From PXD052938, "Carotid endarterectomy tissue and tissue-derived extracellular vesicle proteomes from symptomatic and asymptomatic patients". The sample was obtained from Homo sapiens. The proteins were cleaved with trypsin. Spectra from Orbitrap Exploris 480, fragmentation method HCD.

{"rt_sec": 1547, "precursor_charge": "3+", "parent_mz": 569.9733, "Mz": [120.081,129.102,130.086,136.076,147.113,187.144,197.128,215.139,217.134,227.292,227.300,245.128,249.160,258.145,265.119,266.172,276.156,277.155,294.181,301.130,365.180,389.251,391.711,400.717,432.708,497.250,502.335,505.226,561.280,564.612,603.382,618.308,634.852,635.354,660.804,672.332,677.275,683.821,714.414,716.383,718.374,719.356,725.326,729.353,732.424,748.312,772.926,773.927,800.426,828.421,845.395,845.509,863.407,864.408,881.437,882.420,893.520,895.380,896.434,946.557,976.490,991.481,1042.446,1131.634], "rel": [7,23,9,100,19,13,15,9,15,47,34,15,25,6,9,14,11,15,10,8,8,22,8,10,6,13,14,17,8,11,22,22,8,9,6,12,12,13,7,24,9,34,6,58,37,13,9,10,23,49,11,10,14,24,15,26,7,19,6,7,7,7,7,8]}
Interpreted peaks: 147.113 [y1 +K]; 389.251 [y4 +GGK]; 502.335 [y5 +L]; 603.382 [y6 +T]; 732.424 [y7 +E]; 845.509 [y8 +L]; 946.557 [y9 +T]; 1131.634 [y11 +GQ]; 634.852 [y12++ +H]; 716.383 [y13++ +Y]; 772.926 [y14++ +L]; 277.155 [b2 +YL]; 863.407 [b7]; 976.490 [b8 +L]; 129.102 [y1-H2O]; 130.086 [y1-NH3]; 714.414 [y7-H2O]; 845.395 [b7-H2O]; 249.160 [a2]; 136.076 [immonium Y]; 635.354 [y12++ isotope]
Peptide: YLYHGQTLETLGGKK, probability 0.99
PTMs: none
Formula: C78H122N20O23
Share of listed intensity explained: 37%
Cleavages seen: 11 of 14
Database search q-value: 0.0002
Taxon: Homo sapiens
Neutral mass: 1706.898 Da
Order not shown by the fragments: G5-Q6, G12-K14